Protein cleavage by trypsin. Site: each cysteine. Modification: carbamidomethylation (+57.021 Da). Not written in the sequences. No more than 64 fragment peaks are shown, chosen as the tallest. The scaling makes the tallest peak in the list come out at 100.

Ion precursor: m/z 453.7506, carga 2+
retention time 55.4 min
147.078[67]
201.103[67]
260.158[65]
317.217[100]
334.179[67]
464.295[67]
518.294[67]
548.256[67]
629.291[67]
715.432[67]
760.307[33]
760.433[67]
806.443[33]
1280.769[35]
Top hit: FVSLAELQ
ID confidence: 99%
Other possibilities: none
Molecular formula: C42H67N9O13; Calculated mass: 905.4858 Da; Intensity explained: 38%; Cleavages seen: 4 of 7; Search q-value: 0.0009; Observed mass: 905.487 Da; Order not shown by the fragments: F1-S3, L4-A5
Fragment ions:
147.078[67] = y1
201.103[67] = unknown
260.158[65] = y2
317.217[100] = unknown
334.179[67] = b3
464.295[67] = unknown
518.294[67] = b5
548.256[67] = unknown
629.291[67] = unknown
715.432[67] = unknown
760.307[33] = unknown
760.433[67] = b7
806.443[33] = unknown
1280.769[35] = unknown